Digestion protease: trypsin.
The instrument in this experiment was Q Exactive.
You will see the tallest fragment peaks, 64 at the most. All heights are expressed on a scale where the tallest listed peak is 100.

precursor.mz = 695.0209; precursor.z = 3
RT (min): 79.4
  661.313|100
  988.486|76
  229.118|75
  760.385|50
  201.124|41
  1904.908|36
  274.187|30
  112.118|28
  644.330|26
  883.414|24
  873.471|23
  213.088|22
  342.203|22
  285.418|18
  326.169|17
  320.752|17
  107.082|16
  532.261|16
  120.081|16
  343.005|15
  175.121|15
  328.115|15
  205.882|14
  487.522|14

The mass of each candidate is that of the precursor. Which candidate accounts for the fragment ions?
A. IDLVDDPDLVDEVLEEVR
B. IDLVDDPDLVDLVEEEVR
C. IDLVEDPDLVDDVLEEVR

Choice B, IDLVDDPDLVDLVEEEVR.

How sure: almost certain
Peaks accounted for: 175.121: y1; 201.124: a2; 213.088: internal DP; 229.118: b2; 274.187: y2; 326.169: internal PDL; 328.115: internal DDP; 342.203: b3; 661.313: y5; 760.385: y6; 873.471: y7; 883.414: b8; 988.486: y8